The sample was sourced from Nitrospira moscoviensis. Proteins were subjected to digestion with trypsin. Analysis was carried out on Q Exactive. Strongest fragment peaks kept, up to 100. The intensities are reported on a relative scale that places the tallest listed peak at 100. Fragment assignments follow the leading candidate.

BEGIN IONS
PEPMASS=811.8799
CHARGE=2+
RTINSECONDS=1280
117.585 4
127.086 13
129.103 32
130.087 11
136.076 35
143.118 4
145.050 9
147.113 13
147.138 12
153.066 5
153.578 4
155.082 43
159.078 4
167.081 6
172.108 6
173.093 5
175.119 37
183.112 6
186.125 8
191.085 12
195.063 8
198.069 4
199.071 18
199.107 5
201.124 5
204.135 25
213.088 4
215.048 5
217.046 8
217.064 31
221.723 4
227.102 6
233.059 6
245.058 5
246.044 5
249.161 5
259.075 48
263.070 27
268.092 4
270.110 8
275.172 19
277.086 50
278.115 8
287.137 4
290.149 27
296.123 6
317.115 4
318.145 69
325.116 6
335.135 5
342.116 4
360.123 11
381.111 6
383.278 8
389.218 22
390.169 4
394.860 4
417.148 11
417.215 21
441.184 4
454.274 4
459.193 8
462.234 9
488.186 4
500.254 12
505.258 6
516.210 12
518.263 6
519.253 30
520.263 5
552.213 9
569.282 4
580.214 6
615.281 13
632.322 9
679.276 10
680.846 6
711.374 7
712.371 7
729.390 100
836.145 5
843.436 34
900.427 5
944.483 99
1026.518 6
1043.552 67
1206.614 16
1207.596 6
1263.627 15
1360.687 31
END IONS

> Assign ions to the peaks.
ion	m/z
y1	175.119
y4	462.234
y5	519.253
y7	729.390
y8	843.436
y9	944.483
y10	1043.552
y11	1206.614
y12	1263.627
y12^2	632.322
y13	1360.687
y13^2	680.846
b2	263.070
b3	360.123
b4	417.148
b5	580.214
b6	679.276
y2-NH3	287.137
y7-H2O	711.374
y7-NH3	712.371
y10-NH3	1026.518
b2-CH4SO	199.071
b2-H2O	245.058
b3-CH4SO	296.123
b3-H2O	342.116
b5-CH4SO	516.210
b6-CH4SO	615.281
a5	552.213
int. PG-CO	127.086
int. PG	155.082
int. SA	159.078
int. VT-H2O	183.112
int. VT	201.124
int. DP	213.088
int. DPG	270.110
int. PGY	318.145
int. PGYV	417.215
int. PGYVT	518.263
imm(Y)	136.076

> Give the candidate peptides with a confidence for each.
M[Oxidation]DPGYVTNPIGSAER
Conf.: almost certain

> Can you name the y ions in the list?
y1, y4, y5, y7, y8, y9, y10, y11, y12 and y13.